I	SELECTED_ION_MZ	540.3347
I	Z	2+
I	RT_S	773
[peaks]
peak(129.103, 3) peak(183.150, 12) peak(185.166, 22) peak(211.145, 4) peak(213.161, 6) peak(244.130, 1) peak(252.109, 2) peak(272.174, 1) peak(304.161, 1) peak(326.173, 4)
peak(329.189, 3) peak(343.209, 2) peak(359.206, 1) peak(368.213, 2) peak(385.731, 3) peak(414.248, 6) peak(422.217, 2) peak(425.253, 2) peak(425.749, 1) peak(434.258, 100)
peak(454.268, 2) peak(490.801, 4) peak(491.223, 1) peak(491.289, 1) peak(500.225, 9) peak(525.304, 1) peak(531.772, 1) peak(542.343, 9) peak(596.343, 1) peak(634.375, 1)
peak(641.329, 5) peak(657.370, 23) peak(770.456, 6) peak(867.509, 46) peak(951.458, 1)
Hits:
* VIPIDKAAPR (prob. 99%)
PTMs: none
Formula: C49H86N14O13
Intensity explained: 89%
Cleavages seen: 8 of 9
Precursor neutral mass: 1078.655 Da
Peptide ends: one end was not made by the enzyme
Order not shown by the fragments: P9-R10
Identified fragments:
int IP-CO	183.15
a2	185.17
int IP	211.15
b2	213.16
int DK	244.13
y2	272.17
int PID	326.17
y6++	329.19
y3	343.21
y7++	385.73
y4	414.25
y8-H2O++	425.25
y8-NH3++	425.75
y8++	434.26
int PIDK	454.27
y9++	490.80
int PIDKA	525.30
y5	542.34
int PIDKAA	596.34
y6	657.37
y7	770.46
y8	867.51

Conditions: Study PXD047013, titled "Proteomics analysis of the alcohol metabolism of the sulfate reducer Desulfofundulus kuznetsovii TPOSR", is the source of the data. Sample source (organism): Desulfofundulus sp. TPOSR. Sample details: strain: TPOSR (DSM 110707); genome: GCF_011393055.1; material: cells; treatment: methanol (20 mM) as electron donor; time: mid-exponential phase. Protein cleavage by trypsin. Measured on Orbitrap Exploris 480 (HCD).